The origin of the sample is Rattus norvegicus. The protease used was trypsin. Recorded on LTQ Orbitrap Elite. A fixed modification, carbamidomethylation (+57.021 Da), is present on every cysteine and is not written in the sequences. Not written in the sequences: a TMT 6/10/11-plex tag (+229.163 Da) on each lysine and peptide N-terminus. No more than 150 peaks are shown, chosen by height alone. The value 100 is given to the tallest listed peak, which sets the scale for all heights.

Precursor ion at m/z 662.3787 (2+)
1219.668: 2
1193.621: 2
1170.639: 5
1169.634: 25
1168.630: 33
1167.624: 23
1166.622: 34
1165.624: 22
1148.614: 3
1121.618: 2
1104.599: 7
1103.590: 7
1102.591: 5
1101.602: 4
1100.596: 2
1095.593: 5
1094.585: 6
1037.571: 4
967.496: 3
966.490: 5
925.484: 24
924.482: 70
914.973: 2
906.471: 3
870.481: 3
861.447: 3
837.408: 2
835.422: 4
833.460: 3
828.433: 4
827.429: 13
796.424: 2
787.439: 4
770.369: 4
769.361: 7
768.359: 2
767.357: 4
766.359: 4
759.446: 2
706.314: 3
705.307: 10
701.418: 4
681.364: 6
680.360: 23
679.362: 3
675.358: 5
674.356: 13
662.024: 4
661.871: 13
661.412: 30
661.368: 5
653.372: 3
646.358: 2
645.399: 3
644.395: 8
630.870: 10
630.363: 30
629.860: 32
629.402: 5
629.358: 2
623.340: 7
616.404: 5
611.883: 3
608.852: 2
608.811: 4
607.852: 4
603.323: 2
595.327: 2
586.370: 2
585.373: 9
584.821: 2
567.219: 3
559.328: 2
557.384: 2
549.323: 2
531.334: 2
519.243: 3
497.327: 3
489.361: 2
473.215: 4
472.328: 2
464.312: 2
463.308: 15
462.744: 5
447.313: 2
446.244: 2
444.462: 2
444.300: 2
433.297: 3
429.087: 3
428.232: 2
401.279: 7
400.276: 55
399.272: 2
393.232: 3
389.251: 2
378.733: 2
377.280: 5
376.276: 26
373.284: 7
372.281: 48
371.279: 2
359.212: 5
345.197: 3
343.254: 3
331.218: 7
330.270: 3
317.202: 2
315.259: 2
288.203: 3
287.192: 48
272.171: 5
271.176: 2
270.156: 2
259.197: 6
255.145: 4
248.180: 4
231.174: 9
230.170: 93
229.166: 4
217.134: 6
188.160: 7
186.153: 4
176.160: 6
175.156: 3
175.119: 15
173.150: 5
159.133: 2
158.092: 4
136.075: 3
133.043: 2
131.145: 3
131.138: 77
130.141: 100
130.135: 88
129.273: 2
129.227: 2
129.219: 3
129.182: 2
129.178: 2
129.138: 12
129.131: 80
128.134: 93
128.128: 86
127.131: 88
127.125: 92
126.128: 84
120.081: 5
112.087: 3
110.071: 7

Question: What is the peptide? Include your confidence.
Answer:
1. GLPFGCSK - confident

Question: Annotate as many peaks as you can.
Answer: 130.141 -> tag reporter; 128.134 -> tag reporter; 230.170 -> whole tag; 127.125 -> tag reporter; 127.131 -> tag reporter; 130.135 -> tag reporter; 128.128 -> tag reporter; 126.128 -> tag reporter; 129.131 -> tag reporter; 131.138 -> tag reporter; 924.482 -> y6; 400.276 -> b2; 372.281 -> a2; 287.192 -> b1; 376.276 -> y1; 925.484 -> y6 13C; 680.360 -> y4; 463.308 -> y2; 827.429 -> y5; 129.138 -> tag reporter; 231.174 -> whole tag 13C; 644.395 -> b4; 401.279 -> b2 13C; 373.284 -> a2 13C; 623.340 -> y3; 259.197 -> a1; 681.364 -> y4 13C; 616.404 -> a4; 462.744 -> y6++; 120.081 -> imm. F; 377.280 -> y1 13C; 1037.571 -> y7; 701.418 -> b5; 828.433 -> y5 13C; 906.471 -> y6-H2O; 861.447 -> b6; 833.460 -> a6; 131.145 -> tag reporter; 497.327 -> b3; 653.372 -> precursor-H2O++; 645.399 -> b4 13C; 133.043 -> imm. C(cam); 464.312 -> y2 13C

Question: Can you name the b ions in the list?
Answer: b1, b2, b3, b4, b5 and b6.

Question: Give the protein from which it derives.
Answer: Heterogeneous nuclear ribonucleoprotein H2 (Hnrnph2, Q6AY09), residues 117 to 124 (not unique: other genes encoding it, 4).

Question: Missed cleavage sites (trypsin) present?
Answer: Zero.

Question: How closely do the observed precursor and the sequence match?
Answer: Using the theoretical m/z of 662.3784, one obtains an error of +0.5 ppm.